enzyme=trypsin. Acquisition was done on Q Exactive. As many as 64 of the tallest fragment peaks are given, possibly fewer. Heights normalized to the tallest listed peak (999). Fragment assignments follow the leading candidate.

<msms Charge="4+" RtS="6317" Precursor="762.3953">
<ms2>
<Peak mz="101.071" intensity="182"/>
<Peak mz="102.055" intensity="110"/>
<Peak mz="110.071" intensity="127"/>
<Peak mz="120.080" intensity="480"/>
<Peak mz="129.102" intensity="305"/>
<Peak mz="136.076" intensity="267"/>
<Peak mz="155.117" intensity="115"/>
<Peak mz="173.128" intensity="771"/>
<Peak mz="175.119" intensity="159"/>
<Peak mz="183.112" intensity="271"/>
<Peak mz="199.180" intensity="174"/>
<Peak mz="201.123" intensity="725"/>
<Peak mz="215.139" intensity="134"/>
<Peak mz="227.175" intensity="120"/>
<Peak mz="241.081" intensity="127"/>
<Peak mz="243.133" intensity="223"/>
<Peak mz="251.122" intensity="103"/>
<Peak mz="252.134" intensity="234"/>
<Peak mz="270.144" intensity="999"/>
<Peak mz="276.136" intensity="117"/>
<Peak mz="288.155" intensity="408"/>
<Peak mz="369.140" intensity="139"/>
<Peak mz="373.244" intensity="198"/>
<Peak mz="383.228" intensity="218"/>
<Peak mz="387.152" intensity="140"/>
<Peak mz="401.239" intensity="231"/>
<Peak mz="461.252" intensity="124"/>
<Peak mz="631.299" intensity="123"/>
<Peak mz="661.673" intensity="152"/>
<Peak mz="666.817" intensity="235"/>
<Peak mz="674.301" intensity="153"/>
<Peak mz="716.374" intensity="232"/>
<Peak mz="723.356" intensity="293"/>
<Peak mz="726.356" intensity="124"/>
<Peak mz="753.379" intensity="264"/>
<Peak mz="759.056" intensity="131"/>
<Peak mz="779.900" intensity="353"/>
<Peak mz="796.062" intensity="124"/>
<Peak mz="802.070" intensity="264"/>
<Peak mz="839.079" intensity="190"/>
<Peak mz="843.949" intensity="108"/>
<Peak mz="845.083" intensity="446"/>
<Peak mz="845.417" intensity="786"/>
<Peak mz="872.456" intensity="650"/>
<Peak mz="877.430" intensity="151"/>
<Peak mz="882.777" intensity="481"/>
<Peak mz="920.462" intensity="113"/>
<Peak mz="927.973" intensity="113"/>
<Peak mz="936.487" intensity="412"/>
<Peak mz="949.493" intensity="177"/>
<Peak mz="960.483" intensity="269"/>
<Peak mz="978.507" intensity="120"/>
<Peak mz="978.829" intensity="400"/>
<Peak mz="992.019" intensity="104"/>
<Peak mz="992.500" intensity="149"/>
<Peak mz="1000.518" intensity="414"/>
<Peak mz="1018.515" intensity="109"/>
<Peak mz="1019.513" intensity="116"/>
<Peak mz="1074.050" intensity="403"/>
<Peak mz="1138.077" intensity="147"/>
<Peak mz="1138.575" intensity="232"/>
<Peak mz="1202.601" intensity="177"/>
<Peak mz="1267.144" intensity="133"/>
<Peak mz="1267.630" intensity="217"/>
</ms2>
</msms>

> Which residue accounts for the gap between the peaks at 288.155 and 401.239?
The residue mass of leucine or isoleucine (L/I) is 113.084, which matches the gap of 113.084.

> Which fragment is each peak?
175.119 [y1 +R] | 674.301 [y6] | 631.299 [y11(2+)] | 666.817 [y12(2+) +A] | 723.356 [y13(2+) +L] | 779.900 [y14(2+) +L] | 843.949 [y15(2+) +K] | 872.456 [y16(2+) +G] | 936.487 [y17(2+) +Q] | 1000.518 [y18(2+) +Q] | 1074.050 [y19(2+) +F] | 716.374 [y19(3+)] | 1138.077 [y20(2+) +Q] | 759.056 [y20(3+)] | 1202.601 [y21(2+) +E] | 802.070 [y21(3+)] | 845.083 [y22(3+) +E] | 882.777 [y23(3+) +L] | 920.462 [y24(3+) +L] | 949.493 [y25(3+) +S] | 201.123 [b2 +IS] | 288.155 [b3 +S] | 401.239 [b4 +L] | 927.973 [y17-17(2+)] | 183.112 [b2-18] | 270.144 [b3-18] | 383.228 [b4-18] | 173.128 [a2] | 373.244 [a4] | 199.180 [internal LL-28] | 215.139 [internal LE-28] | 227.175 [internal LL] | 243.133 [internal LE] | 276.136 [internal QF] | 369.140 [internal EEQ-18] | 387.152 [internal EEQ] | 101.071 [imm. Q] | 102.055 [imm. E] | 120.080 [imm. F] | 845.417 [y22(3+) 13C] | 1138.575 [y20(2+) 13C]

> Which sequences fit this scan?
ISSLLEEQFQQGKLLAC(cam)IASRPGQC(cam)GR
Confidence: very strong, 99%
Not ruled out: n/a

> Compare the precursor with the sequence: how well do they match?
Expected m/z 762.3945; deviation +1.1 ppm.

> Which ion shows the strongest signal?
For m/z 270.144, the assignment is b3-18: the first 3 residues (ISS), charge 1+ after loss of water.

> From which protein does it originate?
Small ribosomal subunit protein eS8 (Rps8, P62242), residues 158 to 184.